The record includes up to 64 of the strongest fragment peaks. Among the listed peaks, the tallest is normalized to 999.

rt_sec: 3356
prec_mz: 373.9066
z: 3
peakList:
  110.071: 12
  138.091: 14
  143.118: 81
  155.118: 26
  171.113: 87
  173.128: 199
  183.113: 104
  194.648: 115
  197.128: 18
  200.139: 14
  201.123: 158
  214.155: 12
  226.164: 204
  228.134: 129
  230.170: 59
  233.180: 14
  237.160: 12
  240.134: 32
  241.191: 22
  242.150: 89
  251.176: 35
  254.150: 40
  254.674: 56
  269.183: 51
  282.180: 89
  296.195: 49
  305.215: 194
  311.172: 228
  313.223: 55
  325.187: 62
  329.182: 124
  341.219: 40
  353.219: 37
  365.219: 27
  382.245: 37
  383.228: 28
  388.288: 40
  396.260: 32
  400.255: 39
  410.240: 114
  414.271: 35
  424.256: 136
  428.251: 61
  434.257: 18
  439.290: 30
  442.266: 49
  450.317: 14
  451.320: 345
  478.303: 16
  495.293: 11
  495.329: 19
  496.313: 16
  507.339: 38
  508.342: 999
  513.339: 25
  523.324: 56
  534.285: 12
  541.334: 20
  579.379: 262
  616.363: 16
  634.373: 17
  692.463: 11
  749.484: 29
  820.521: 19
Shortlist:
* VTVAGLAGK(tmtpro) - secure
Calculated mass: 1118.6984 Da
Precursor error: -0.4 ppm
Explained intensity: 71%
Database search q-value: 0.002
Protein match: Parkinson disease protein 7 homolog (Park7, O88767)
Residues: 33-41
Species: Rattus norvegicus
Observed mass: 1118.698 Da
Fragment matches: [(451.32, "y1"), (226.16, "y1²⁺"), (508.34, "y2"), (254.67, "y2²⁺"), (579.38, "y3"), (692.46, "y4"), (749.48, "y5"), (820.52, "y6"), (201.12, "b2"), (428.25, "b5"), (541.33, "b6"), (183.11, "b2-H2O"), (282.18, "b3-H2O"), (353.22, "b4-H2O"), (410.24, "b5-H2O"), (523.32, "b6-H2O"), (173.13, "a2"), (400.26, "a5"), (513.34, "a6"), (143.12, "int(VA-CO)"), (171.11, "int(VA)"), (228.13, "int(VAG)"), (242.15, "int(AGL)"), (329.18, "int(TVAG)"), (341.22, "int(VAGL)"), (305.22, "cleaved tag")]

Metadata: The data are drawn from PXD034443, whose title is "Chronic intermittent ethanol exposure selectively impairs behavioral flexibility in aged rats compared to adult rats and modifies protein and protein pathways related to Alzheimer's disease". Taxonomy: Rattus norvegicus. Conditions of this sample: material: hippocampus; time: young adult (8 weeks old at start); tmt mix: ethanol gavage and water gavage rats; fraction: 4. Proteolysis was carried out with trypsin. Spectra from Q Exactive HF.